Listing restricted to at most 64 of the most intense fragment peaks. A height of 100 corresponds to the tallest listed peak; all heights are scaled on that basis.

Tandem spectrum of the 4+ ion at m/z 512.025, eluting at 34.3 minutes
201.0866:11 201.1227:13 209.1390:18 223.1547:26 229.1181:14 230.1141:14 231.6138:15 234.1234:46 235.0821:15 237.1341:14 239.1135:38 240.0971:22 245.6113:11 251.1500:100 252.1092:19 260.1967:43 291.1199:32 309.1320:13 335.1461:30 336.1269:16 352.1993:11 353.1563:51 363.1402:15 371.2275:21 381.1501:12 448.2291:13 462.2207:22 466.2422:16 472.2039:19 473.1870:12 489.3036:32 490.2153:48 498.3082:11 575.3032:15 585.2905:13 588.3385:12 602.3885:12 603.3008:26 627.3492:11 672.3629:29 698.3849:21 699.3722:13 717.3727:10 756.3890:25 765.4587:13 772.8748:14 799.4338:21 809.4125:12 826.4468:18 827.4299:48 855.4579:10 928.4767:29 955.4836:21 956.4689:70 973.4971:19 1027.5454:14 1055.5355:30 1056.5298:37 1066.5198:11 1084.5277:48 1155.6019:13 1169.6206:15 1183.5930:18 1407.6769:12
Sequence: IHTNHVEELRVEAEQLK, firm
Modifications: none
Elemental formula: C88H145N27O29
Calculated mass: 2044.0702 Da
Share of listed intensity explained: 40%
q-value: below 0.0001
Protein: Uncharacterized protein (LMXM_36_5340, E9ATW8)
Position in protein: 562-578
Taxon: Leishmania mexicana
Observed mass: 2044.071 Da
Ions assigned: b_2 at 251.1500, HTN internal at 353.1563, HTNH internal at 490.2153, y_2 at 260.1967, b_9-H2O 13C at 1056.5298, b_9-H2O at 1055.5355, HTN-H2O internal at 335.1461, y_11++ at 672.3629, a_2 at 223.1547, b_5 at 603.3008, b_13-NH3++ at 756.3890, y_3-NH3 at 371.2275, b_4 at 466.2422, a_5 at 575.3032, y_6-H2O at 699.3722, b_4-H2O at 448.2291, b_5-H2O at 585.2905, y_5 at 588.3385, ELRV internal at 498.3082, b_3 at 352.1993, y_6 at 717.3727

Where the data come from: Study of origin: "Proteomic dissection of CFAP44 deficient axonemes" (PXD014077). Sampled organism(s): Leishmania mexicana MHOM/GT/2001/U1103. Recorded for this sample: strain: MHOM/GT/2001/U1103 Cas9 T7; material: flagellar skeletons (axonemes) of promastigotes; genotype: parental (Cas9 T7); extract: detergent- and salt-insoluble flagellar skeleton fraction. Digestion: trypsin. Spectra from Q Exactive, fragmentation method HCD.